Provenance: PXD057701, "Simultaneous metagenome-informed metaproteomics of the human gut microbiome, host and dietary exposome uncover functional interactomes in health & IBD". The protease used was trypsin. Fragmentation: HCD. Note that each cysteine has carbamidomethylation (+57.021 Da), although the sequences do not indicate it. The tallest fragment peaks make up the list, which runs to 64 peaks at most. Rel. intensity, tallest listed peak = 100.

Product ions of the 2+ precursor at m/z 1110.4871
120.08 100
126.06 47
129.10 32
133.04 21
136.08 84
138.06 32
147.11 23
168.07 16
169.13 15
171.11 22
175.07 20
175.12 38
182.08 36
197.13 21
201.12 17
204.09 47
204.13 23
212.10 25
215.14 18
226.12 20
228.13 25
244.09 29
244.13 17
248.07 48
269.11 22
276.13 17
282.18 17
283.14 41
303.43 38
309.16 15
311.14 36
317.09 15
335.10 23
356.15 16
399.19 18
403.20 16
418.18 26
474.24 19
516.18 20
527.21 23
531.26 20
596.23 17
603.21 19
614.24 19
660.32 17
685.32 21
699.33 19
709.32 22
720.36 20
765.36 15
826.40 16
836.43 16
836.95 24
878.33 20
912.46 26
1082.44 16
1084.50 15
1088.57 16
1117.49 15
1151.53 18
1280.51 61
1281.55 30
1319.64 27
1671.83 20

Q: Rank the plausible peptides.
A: FYTDSIVNPTGFAGFSCSSY, almost certain, 99%

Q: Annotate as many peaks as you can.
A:
ion	m/z
imm F	120.08
imm C(cam)	133.04
imm Y	136.08
y1	182.08
y2	269.11
internal-GFA	276.13
a2	283.14
b2	311.14
internal-SCS-H2O	317.09
internal-SCS	335.10
y3	356.15
internal-PTGF	403.20
internal-PTGFA	474.24
y4	516.18
b4	527.21
b5-H2O	596.23
y5	603.21
b5	614.24
b6-H2O	709.32
b7	826.40
y8	878.33
y12	1280.51

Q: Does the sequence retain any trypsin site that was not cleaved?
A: Zero missed sites.

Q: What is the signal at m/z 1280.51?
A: The m/z 1280.51 peak is y12, meaning the last 12 residues (PTGFAGFSCSSY), charge 1+.

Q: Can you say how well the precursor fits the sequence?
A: m/z (calc) = 1110.4831; error = +3.6 ppm.